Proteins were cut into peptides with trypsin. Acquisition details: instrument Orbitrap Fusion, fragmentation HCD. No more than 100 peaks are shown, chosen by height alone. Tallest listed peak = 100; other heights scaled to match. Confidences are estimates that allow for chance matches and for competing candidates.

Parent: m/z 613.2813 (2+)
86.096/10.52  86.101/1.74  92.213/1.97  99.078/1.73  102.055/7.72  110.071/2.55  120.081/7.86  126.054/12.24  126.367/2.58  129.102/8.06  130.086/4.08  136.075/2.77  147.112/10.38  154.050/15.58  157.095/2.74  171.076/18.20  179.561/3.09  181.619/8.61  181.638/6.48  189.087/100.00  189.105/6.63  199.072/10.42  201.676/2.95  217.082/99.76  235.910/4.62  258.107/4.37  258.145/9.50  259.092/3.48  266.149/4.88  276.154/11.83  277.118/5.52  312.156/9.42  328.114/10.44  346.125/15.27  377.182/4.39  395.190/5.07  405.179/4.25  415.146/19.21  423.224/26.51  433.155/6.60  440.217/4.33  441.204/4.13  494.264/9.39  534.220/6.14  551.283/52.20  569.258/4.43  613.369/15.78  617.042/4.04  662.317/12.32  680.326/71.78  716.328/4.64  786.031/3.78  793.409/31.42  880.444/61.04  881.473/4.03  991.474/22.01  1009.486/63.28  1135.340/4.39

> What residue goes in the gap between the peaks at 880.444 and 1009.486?
The gap amounts to 129.042; the matching residue is glutamate (E) at residue mass 129.043.

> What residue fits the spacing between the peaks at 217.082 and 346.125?
Gap: 129.043 | Match: glutamate (E) | Residue mass: 129.043

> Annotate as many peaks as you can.
86.10 = imm L/I | 102.06 = imm E | 120.08 = imm F | 129.10 = y1-H2O | 130.09 = y1-NH3 | 147.11 = y1 | 189.09 = a2 | 199.07 = b2-H2O | 217.08 = b2 | 258.11 = internal EGA | 258.15 = y2-H2O | 259.09 = internal EE | 276.15 = y2 | 277.12 = internal FE | 328.11 = b3-H2O | 346.13 = b3 | 405.18 = internal EGAF | 415.15 = b4-H2O | 423.22 = y3 | 433.16 = b4 | 494.26 = y4 | 551.28 = y5 | 662.32 = y6-H2O | 680.33 = y6 | 793.41 = y7 | 880.44 = y8 | 991.47 = y9-H2O | 1009.49 = y9

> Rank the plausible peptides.
SEESIEGAFEK - very strong

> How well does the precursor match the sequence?
Since the calculated m/z is 613.2828, the error works out to -2.4 ppm.

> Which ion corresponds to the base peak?
The peak at m/z 189.087 is assigned to a2, which represents the first 2 residues (SE), charge 1+, minus CO.

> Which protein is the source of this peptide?
Protein CHAPERONE-LIKE PROTEIN OF POR1, chloroplastic (CPP1, Q9FN50), residues 101 to 111.

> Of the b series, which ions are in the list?
b2, b3 and b4.